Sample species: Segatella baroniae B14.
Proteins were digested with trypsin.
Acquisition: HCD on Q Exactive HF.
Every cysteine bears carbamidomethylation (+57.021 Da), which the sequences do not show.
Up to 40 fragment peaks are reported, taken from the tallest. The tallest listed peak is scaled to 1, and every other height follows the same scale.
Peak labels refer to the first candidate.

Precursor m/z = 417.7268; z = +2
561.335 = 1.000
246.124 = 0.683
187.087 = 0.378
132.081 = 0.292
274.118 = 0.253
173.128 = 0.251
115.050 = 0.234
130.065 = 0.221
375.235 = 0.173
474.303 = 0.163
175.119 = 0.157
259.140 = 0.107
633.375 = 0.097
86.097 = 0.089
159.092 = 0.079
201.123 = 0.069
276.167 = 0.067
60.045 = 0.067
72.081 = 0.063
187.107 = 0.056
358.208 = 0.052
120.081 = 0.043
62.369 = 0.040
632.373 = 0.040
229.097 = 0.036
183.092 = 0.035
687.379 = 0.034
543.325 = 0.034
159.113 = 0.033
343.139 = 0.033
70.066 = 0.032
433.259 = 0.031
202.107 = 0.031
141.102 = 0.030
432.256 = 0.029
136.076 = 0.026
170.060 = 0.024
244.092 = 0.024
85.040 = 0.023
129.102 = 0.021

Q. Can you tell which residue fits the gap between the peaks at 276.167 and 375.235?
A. The residue mass of valine (V) is 99.068, which matches the gap of 99.068.

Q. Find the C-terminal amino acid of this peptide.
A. Arginine (R).

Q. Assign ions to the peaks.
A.
  175.119 y1 +R
  276.167 y2 +T
  375.235 y3 +V
  474.303 y4 +V
  561.335 y5 +S
  274.118 b2 +SW
  259.140 y2-NH3
  358.208 y3-NH3
  543.325 y5-H2O
  343.139 b3-H2O
  60.045 a1
  246.124 a2
  159.113 SV-CO internal
  173.128 VT-CO internal
  187.107 SV internal
  201.123 VT internal
  72.081 immonium V
  159.092 immonium W

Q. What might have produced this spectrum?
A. SWSVVTR (confident)

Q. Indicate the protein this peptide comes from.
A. OmpA-related protein (PBR_2166, D8DWT8), residues 384 to 390.

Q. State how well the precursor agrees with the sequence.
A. Against the calculated m/z of 417.7271, the error is -0.6 ppm.

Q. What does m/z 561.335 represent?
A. The ion at m/z 561.335 is y5, corresponding to the last 5 residues (SVVTR), charge 1+.

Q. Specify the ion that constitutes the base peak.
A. The peak at m/z 561.335 is assigned to y5, which represents the last 5 residues (SVVTR), charge 1+.